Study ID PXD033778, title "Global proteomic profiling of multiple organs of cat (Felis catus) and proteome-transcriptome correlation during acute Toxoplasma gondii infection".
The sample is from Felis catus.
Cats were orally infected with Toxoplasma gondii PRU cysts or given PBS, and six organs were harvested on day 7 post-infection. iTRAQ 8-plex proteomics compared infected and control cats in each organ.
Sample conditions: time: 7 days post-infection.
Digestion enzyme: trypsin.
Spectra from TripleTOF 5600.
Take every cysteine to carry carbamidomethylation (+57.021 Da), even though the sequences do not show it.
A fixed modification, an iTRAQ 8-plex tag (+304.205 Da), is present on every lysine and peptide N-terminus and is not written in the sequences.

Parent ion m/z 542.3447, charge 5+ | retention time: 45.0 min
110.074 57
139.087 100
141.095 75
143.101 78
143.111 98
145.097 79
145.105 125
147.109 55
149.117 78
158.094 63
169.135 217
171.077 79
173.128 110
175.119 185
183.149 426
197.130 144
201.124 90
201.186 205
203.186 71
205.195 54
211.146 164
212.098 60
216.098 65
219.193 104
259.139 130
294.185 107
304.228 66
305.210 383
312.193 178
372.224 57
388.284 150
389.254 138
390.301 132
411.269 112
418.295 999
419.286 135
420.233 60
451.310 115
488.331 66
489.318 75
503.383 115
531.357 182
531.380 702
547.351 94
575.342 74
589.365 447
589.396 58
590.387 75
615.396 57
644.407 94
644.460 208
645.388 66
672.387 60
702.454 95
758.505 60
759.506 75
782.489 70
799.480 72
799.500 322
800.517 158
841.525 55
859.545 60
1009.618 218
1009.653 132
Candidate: LIINTPNKPVPLPITVITR (prob. 99%)
Elemental formula: C112[13C]14H219N31[15N]2O31; Mass error: -4.2 ppm; Bond coverage: 12 of 18; From protein: Complement C3 (C3, A0ABI8ASK7); Organism: Felis catus; Precursor neutral mass: 2706.687 Da
Ions assigned:
  158.094 y1-NH3
  169.135 internal PV-CO
  173.128 internal TV-CO
  175.119 y1
  197.130 internal PV
  201.124 internal TV
  216.098 internal NT
  259.139 y2-NH3
  305.210 tag ion
  312.193 internal PIT
  372.224 y3-NH3
  389.254 y3
  390.301 a1
  418.295 b1
  503.383 a2
  531.380 b2
  547.351 internal NK
  589.365 y5
  644.460 b3
  702.454 y6
  758.505 b4
  782.489 y7-NH3
  799.500 y7
  800.517 b9(2+)
  841.525 b10-NH3(2+)
  859.545 b5
  1009.653 y9